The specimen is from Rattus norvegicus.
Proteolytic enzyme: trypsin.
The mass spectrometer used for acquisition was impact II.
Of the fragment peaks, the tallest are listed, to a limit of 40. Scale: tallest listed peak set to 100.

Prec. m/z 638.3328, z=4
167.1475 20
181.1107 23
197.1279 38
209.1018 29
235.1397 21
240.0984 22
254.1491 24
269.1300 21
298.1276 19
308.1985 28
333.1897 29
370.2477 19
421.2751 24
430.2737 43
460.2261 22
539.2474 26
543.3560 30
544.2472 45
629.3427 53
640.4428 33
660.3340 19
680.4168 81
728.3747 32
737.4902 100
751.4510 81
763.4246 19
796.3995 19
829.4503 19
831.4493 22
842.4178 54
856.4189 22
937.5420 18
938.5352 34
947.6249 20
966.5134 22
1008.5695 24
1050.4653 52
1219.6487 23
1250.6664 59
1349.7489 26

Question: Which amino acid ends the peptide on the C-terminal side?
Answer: That is arginine (R).

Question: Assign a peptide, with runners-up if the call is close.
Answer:
* HATFSIANPVYVGNAAWAHILAAR - 0.99

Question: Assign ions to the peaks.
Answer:
- a2, 181.1107
- internal PV, 197.1279
- b2, 209.1018
- y4, 430.2737
- y5, 543.3560
- b5, 544.2472
- y6, 680.4168
- b7, 728.3747
- y7, 751.4510
- b8, 842.4178
- y8, 937.5420
- y9, 1008.5695
- y12, 1250.6664
- y13, 1349.7489

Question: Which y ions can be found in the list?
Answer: y4, y5, y6, y7, y8, y9, y12 and y13.

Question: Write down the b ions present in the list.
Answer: b2, b5, b7 and b8.

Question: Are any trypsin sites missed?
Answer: None present.